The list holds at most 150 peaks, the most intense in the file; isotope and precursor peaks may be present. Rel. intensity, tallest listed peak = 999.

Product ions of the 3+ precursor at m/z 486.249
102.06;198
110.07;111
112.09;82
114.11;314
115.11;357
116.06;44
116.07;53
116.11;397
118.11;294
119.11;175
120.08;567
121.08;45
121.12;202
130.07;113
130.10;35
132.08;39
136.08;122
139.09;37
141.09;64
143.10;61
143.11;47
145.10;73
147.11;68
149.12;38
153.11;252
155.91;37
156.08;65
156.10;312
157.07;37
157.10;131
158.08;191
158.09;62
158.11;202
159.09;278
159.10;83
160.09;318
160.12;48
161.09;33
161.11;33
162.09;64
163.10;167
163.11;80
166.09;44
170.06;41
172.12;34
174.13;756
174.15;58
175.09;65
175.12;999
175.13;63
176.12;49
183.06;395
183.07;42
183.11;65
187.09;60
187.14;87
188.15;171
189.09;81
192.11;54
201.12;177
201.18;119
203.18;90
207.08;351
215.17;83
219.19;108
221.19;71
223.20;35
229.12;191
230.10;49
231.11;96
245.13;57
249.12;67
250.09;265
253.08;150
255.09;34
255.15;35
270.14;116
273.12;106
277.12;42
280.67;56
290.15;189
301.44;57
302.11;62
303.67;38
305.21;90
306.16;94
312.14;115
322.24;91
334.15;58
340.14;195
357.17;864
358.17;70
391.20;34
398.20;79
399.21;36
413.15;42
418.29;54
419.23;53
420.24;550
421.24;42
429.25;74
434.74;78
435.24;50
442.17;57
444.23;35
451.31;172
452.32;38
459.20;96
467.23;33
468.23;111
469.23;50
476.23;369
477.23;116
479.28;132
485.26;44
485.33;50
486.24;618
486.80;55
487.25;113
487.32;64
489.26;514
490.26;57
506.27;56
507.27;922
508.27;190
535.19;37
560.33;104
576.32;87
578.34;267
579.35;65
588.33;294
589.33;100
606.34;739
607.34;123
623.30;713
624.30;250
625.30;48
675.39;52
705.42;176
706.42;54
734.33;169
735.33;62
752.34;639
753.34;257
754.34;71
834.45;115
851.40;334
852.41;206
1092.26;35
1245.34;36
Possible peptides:
1. (itraq8)-DSVVEFWDR 99%
Modified residues: an iTRAQ 8-plex tag on the N-terminus | Molecular formula: C59[13C]7H97N16[15N]O20 | Calculated mass: 1455.7301 Da | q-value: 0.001 | Protein: Transporter (C7M84_014027, A0A423SUJ5) | Observed mass: 1455.725 Da | Order not shown by the fragments: none
Assigned peaks: 102.06 imm. E, 112.09 imm. R-NH3, 114.11 reporter, 115.11 reporter, 116.11 reporter, 118.11 reporter, 119.11 reporter, 121.12 reporter, 158.09 y1-NH3, 159.09 imm. W, 175.12 y1, 176.12 y1 M+1, 201.12 VE-CO internal, 229.12 VE internal, 230.10 y3-NH3^2, 249.12 EF-CO internal, 273.12 y2-NH3, 277.12 EF internal, 290.15 y2, 302.11 WD internal, 306.16 FW-CO internal, 334.15 FW internal, 420.24 b1, 421.24 b1 M+1, 459.20 y3-NH3, 467.23 y7-NH3^2, 476.23 y3, 477.23 y3 M+1, 479.28 a2, 489.26 b2-H2O, 490.26 b2-H2O M+1, 507.27 b2, 508.27 b2 M+1, 578.34 a3, 579.35 a3 M+1, 588.33 b3-H2O, 589.33 b3-H2O M+1, 606.34 b3, 607.34 b3 M+1, 623.30 y4, 624.30 y4 M+1, 625.30 y4 M+2, 705.42 b4, 706.42 b4 M+1, 734.33 y5-H2O, 735.33 y5-H2O M+1, 752.34 y5, 753.34 y5 M+1, 754.34 y5 M+2, 834.45 b5, 851.40 y6, 852.41 y6 M+1

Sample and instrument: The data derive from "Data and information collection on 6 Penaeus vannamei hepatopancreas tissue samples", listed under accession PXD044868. Sample species: Penaeus vannamei. Conditions of this sample: material: hepatopancreas; treatment: white spot syndrome virus infection; time: 12 h post infection. The protease used was trypsin. Tandem mass spectra were obtained on Q Exactive HF.